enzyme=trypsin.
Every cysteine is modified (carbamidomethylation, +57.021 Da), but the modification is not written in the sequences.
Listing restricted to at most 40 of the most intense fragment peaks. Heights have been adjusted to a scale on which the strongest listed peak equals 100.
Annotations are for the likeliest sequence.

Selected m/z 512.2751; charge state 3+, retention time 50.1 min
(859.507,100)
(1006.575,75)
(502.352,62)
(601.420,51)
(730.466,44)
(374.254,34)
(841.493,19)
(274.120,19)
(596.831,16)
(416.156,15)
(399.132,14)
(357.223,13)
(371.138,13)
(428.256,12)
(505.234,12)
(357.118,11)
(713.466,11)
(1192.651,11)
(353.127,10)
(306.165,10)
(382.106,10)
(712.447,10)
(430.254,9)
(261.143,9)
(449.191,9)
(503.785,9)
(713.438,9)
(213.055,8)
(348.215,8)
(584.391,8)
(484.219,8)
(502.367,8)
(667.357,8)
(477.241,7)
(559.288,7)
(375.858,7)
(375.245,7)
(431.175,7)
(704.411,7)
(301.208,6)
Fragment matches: 374.254 [y3 +AKR] | 502.352 [y4 +K] | 601.420 [y5 +V] | 301.208 [y5++] | 730.466 [y6 +E] | 859.507 [y7 +E] | 430.254 [y7++] | 1006.575 [y8 +F] | 503.785 [y8++] | 1192.651 [y9 +W] | 596.831 [y9++] | 357.223 [y3-NH3] | 584.391 [y5-NH3] | 712.447 [y6-H2O] | 713.438 [y6-NH3] | 841.493 [y7-H2O] | 416.156 [internal-NDW] | 428.256 [internal-EVKA] | 505.234 [internal-FEEV]
Candidates:
1) INDWFEEVKAKR, probability 99%
Mods: none; Bond coverage: 7 of 11; Measured neutral mass: 1533.803 Da